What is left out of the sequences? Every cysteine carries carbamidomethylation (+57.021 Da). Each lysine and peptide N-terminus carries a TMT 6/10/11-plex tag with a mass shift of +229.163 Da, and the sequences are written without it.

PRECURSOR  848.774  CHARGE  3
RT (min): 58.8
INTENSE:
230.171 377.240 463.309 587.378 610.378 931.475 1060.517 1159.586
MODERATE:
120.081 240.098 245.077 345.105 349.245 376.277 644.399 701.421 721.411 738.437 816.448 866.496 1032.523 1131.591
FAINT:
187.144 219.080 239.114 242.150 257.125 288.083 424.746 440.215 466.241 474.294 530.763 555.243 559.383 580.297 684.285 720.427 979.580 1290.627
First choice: FPLGGDDEVMSSTLQQFSK (confidence 99%)
Modifications: only the fixed ones; Molecular formula: C107[13C]8H180N24[15N]2O36S; Explained intensity: 94%; Cleavages seen: 16 of 18; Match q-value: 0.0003; Organism: Rattus norvegicus; Precursor neutral mass: 2543.300 Da; Residues the ladder does not order: S11-T13
Peak annotations:
b8	1060.517
y2	463.309
y3	610.378
whole tag	230.171
b7	931.475
b1	377.240
b9	1159.586
b3	587.378
y1	376.277
y4	738.437
b6	816.448
y5	866.496
b4	644.399
a8	1032.523
DE internal	245.077
a1	349.245
y4-NH3	721.411
GGDD internal	345.105
a9	1131.591
b5	701.421
immonium F	120.081
y6	979.580
PLGGDD internal	555.243
b10	1290.627
LQ internal	242.150
y4-H2O	720.427
b2	474.294
PLGGD internal	440.215
a3	559.383
MS internal	219.080
y5-H2O++	424.746
QQ internal	257.125
GDD internal	288.083

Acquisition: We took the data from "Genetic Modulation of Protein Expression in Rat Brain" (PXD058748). Sample species: Rattus norvegicus. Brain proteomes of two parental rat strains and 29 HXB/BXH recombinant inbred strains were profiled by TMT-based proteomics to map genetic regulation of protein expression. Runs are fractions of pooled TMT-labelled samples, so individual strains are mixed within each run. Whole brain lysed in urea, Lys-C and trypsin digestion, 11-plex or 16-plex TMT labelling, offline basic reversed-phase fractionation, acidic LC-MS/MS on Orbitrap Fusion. The sample: material: whole brain. Protease: trypsin. Spectra were acquired by HCD fragmentation; the instrument was Orbitrap Fusion.